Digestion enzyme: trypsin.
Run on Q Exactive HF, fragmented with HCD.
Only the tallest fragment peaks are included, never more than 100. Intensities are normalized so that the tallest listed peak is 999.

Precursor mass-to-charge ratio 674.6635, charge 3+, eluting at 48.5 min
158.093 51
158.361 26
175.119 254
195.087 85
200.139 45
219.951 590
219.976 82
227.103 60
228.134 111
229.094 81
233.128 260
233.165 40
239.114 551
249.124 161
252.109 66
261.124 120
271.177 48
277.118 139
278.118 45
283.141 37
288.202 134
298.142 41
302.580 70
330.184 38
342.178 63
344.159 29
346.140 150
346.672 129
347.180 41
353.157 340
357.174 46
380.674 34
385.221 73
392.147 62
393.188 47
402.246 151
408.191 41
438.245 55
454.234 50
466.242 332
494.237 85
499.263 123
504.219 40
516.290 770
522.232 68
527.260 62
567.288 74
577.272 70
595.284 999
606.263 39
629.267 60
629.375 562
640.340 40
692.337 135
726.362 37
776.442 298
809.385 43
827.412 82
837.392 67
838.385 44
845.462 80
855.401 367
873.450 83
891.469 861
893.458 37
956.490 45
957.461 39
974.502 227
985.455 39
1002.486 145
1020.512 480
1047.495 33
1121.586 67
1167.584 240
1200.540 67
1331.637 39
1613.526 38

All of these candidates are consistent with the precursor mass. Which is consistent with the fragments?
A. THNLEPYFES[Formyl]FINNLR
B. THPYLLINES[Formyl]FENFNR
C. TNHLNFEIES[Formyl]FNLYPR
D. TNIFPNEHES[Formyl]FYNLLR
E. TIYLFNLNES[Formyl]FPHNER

The answer is THNLEPYFES[Formyl]FINNLR, option A. Ion matches (b and y): 17 for A, 2 for B, 4 for C, 2 for D and 2 for E.

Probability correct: 0.90
Peak annotations:
595.284  b5
891.469  y7
516.290  y4
629.375  y5
239.114  b2
1020.512  y8
855.401  b7
353.157  b3
466.242  b4
776.442  y6
233.128  int PY-CO
175.119  y1
1167.584  y9
249.124  int FE-CO
402.246  y3
277.118  int FE
692.337  b6
288.202  y2
346.672  b6^2+
499.263  y4-NH3
261.124  int PY
228.134  int NL
494.237  int HNLE
229.094  int NN
567.288  a5
385.221  y3-NH3
577.272  b5-H2O
837.392  b7-H2O
252.109  int HN
342.178  int INN
392.147  int FES[Formyl]
227.103  int EP
438.245  a4
158.093  y1-NH3
454.234  int NLEP
271.177  y2-NH3
200.139  int NL-CO
408.191  int PYF
298.142  b5^2+